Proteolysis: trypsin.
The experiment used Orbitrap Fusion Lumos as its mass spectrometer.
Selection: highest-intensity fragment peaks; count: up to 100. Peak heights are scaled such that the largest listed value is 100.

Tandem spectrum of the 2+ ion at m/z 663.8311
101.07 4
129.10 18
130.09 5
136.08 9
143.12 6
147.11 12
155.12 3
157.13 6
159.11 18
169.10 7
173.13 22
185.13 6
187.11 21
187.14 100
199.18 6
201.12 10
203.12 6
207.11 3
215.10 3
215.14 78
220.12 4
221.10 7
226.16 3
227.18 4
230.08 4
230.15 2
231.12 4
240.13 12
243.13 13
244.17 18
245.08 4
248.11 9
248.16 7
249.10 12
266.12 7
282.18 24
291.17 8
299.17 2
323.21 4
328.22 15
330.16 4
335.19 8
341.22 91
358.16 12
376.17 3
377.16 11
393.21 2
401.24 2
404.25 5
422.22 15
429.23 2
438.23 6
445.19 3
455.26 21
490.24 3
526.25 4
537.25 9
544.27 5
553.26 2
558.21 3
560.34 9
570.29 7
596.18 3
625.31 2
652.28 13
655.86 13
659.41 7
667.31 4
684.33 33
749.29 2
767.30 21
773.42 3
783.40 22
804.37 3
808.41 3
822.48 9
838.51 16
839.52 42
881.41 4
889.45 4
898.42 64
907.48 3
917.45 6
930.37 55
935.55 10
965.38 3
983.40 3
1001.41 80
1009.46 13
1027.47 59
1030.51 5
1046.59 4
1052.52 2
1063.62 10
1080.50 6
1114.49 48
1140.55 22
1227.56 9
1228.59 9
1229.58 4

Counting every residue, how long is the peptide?
Residues: 12.

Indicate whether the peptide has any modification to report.
Modifications to report: none.

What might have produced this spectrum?
  VSIEDVNDNPPK (prob. 0.99)

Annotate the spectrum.
129.10 y1-H2O; 130.09 y1-NH3; 147.11 y1; 159.11 a2; 169.10 b2-H2O; 187.11 b2; 226.16 y2-H2O; 244.17 y2; 282.18 b3-H2O; 323.21 y3-H2O; 330.16 int(SIE); 341.22 y3; 358.16 int(IED); 429.23 b4; 438.23 y4-NH3; 445.19 int(SIED); 455.26 y4; 526.25 b5-H2O; 544.27 b5; 553.26 y5-NH3; 570.29 y5; 667.31 y6-NH3; 684.33 y6; 783.40 y7; 898.42 y8; 1009.46 y9-H2O; 1027.47 y9; 1140.55 y10

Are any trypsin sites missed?
There are none.

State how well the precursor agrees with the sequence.
Since the calculated m/z is 663.8304, the error works out to +1.0 ppm.

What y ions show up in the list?
y1, y2, y3, y4, y5, y6, y7, y8, y9 and y10.

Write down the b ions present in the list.
b2, b4 and b5.